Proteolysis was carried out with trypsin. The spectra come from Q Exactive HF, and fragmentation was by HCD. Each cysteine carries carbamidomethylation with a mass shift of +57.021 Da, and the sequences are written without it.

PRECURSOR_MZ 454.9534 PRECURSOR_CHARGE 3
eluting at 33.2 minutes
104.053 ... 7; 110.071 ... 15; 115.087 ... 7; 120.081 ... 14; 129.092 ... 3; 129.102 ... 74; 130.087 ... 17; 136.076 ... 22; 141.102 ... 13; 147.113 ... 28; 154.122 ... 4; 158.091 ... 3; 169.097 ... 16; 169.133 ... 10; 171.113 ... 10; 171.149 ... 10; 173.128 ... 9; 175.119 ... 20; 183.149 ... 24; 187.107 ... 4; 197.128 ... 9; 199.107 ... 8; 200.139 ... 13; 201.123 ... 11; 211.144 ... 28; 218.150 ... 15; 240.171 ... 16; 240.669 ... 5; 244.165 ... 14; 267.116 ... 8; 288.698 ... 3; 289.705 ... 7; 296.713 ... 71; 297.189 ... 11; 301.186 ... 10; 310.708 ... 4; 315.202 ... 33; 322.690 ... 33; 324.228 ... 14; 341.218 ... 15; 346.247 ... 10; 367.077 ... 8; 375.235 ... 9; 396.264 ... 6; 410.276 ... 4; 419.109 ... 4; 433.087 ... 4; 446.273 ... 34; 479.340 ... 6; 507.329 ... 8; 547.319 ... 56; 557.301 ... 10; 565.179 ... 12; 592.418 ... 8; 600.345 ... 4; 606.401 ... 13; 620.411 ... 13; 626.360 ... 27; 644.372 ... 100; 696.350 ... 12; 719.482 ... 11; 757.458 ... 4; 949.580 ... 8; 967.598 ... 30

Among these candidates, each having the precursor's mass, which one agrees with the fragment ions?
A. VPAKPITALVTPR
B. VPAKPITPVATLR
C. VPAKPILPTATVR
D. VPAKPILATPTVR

Answer: C, VPAKPILPTATVR.

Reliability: 99%
Ions assigned: y1 +R = 175.119 | y3 +TV = 375.235 | y4 +A = 446.273 | y5 +T = 547.319 | y6 +P = 644.372 | y6 2+ = 322.690 | y7 +L = 757.458 | y9 +PI = 967.598 | b2 +VP = 197.128 | b4 +AK = 396.264 | b6 +PI = 606.401 | b7 +L = 719.482 | y1-NH3 = 158.091 | y6-H2O = 626.360 | y9-H2O = 949.580 | a2 = 169.133 | a3 = 240.171 | internal PIL = 324.228 | internal AKPI = 410.276 | internal PAKPI = 507.329 | internal PAKPIL = 620.411